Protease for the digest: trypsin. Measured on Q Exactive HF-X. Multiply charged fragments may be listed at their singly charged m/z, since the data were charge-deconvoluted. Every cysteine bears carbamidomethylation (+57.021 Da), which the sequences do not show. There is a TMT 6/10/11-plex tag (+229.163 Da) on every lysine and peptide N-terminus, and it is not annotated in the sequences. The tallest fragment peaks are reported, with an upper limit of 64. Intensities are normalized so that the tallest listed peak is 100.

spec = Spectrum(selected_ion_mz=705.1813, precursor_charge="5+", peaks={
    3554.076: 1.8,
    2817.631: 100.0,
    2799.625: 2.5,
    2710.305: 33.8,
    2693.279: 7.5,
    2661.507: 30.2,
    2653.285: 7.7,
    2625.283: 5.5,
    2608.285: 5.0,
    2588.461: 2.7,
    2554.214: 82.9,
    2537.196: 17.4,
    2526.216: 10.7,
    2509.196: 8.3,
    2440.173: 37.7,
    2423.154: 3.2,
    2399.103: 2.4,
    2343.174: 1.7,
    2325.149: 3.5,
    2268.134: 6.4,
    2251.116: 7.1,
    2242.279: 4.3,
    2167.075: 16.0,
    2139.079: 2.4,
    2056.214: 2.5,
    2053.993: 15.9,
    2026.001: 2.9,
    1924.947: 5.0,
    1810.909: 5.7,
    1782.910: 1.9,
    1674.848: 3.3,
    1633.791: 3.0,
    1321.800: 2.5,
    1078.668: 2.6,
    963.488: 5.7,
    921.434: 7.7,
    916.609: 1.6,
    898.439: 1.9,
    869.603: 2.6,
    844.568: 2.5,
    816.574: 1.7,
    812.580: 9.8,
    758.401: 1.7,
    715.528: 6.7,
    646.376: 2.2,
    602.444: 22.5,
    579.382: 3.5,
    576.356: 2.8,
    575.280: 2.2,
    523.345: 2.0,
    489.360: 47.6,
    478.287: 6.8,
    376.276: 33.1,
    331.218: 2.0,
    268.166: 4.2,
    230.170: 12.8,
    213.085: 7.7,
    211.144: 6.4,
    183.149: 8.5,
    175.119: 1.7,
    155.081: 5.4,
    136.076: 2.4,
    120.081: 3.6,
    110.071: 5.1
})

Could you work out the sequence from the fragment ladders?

The precursor m/z of 705.1813 at charge 5+ translates to a neutral mass of 3520.870 Da.

Series: y; read from: C-terminus; start: water plus a proton (19.018):
y1 376.276: +357.258 = K(+229.16)
y2 489.360: +113.084 = L/I
y3 602.444: +113.084 = L/I
y4 715.528: +113.084 = L/I
y5 812.580: +97.052 = P
y6 869.603: +57.023 = G
Spacing between the final y ion and MH+: 2652.27 = residues left unassigned

b ladder, starting at 1.007 for a proton, read from the N-terminus:
b1 331.218: +330.211 = T with the terminal +229.16
b2 478.287: +147.069 = F
b4 646.376: +168.089 = a gap that fits A + P (order open)
b6 921.434: +275.058 = a gap that fits C(+57.02) + D (order open)
b(n) 1810.909: +889.475 = residues left unassigned
b(n) 1924.947: +114.038 = N
b(n) 2053.993: +129.046 = E
b(n) 2167.075: +113.082 = L/I
b(n) 2268.134: +101.059 = T
b(n) 2325.149: +57.015 = G
b(n) 2440.173: +115.024 = D
b(n) 2554.214: +114.041 = N
b(n) 2653.285: +99.071 = V
b(n) 2710.305: +57.020 = G

These steps get as far as TF<168.089><275.058><889.475>NELTGDNVGPLLLK, leaving the gaps open. I and L are not distinguished.

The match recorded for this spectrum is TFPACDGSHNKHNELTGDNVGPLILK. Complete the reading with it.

PA weighs 168.090, for the gap of 168.089.
C(cam)D weighs 275.058, for the gap of 275.058.
GSHNK(tmt)H weighs 889.472, for the gap of 889.475.
Calculated mass 3520.871 Da; observed 3520.870 Da.

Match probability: 0.99
Peak annotations: 110.071 = H immonium; 120.081 = F immonium; 155.081 = internal-GP; 183.149 = internal-PL-CO; 211.144 = internal-PL; 230.170 = intact tag; 268.166 = internal-GPL; 331.218 = b1; 376.276 = y1; 478.287 = b2; 489.360 = y2; 602.444 = y3; 646.376 = b4; 715.528 = y4; 812.580 = y5; 869.603 = y6; 921.434 = b6; 1782.910 = a12; 1810.909 = b12; 1924.947 = b13; 2026.001 = a14; 2053.993 = b14; 2139.079 = a15; 2167.075 = b15; 2251.116 = b16-NH3; 2268.134 = b16; 2325.149 = b17; 2423.154 = b18-NH3; 2440.173 = b18; 2526.216 = a19; 2537.196 = b19-NH3; 2554.214 = b19; 2625.283 = a20; 2653.285 = b20; 2693.279 = b21-NH3; 2710.305 = b21